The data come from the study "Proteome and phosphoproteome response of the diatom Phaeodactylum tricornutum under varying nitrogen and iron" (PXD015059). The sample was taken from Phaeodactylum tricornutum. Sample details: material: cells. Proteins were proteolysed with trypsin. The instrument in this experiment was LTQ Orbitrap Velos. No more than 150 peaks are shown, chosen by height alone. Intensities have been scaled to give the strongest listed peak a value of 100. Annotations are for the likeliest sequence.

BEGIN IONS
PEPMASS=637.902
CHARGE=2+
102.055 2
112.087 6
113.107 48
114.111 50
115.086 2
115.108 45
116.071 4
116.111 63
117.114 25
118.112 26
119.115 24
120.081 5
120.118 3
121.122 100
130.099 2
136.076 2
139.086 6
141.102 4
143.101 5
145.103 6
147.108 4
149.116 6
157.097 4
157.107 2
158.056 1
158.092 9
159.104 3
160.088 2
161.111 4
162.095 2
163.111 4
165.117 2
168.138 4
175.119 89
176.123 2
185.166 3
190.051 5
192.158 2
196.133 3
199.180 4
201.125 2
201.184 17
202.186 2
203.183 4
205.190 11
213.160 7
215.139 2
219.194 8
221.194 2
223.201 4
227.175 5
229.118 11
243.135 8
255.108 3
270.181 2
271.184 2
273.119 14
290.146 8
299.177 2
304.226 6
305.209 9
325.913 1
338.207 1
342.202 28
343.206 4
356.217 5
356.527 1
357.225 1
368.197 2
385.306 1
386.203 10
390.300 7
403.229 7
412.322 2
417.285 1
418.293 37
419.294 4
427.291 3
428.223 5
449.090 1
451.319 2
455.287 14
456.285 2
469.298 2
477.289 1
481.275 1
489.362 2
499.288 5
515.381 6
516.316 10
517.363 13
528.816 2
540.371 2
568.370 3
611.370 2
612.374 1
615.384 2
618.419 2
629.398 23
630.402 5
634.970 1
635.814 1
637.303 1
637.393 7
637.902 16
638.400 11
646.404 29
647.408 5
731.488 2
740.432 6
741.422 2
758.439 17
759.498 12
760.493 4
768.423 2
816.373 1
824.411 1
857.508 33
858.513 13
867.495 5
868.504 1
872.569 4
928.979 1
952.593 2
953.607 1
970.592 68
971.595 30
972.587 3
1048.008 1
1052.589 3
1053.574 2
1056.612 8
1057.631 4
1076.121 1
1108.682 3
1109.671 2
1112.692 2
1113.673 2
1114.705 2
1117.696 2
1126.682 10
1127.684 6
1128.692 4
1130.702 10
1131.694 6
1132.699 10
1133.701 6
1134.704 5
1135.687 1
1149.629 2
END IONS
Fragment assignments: 175.119 y1, 290.146 y2, 403.229 y3, 516.316 y4, 629.398 y5, 758.439 y6, 857.508 y7, 418.293 b1, 517.363 b2, 646.404 b3, 759.498 b4, 872.569 b5, 157.107 y1-H2O, 158.092 y1-NH3, 273.119 y2-NH3, 386.203 y3-NH3, 499.288 y4-NH3, 740.432 y6-H2O, 741.422 y6-NH3, 390.300 a1, 489.362 a2, 618.419 a3, 637.902 prec²⁺, 199.180 internal LL-CO, 201.125 internal VE-CO, 215.139 internal EL-CO, 227.175 internal LL, 229.118 internal VE, 243.135 internal EL, 338.207 internal ELL-H2O, 342.202 internal VEL, 356.217 internal ELL, 455.287 internal VELL, 469.298 internal ELLL, 102.055 Imm-E, 112.087 Imm-R-NH3, 113.107 reporter ion, 114.111 reporter ion, 115.108 reporter ion, 116.111 reporter ion, 117.114 reporter ion, 118.112 reporter ion, 119.115 reporter ion, 120.118 reporter ion, 121.122 reporter ion, 176.123 y1 13C, 343.206 internal VEL 13C, 419.294 b1 13C, 630.402 y5 13C, 638.400 prec²⁺ 13C, 647.408 b3 13C, 858.513 y7 13C
Sequences that fit: {"(itraq8)-LVELLLDR": "99%"}
Molecular formula: C51[13C]7H103N14[15N]O16
Calculated monoisotopic mass: 1273.7912 Da
Explained intensity: 67%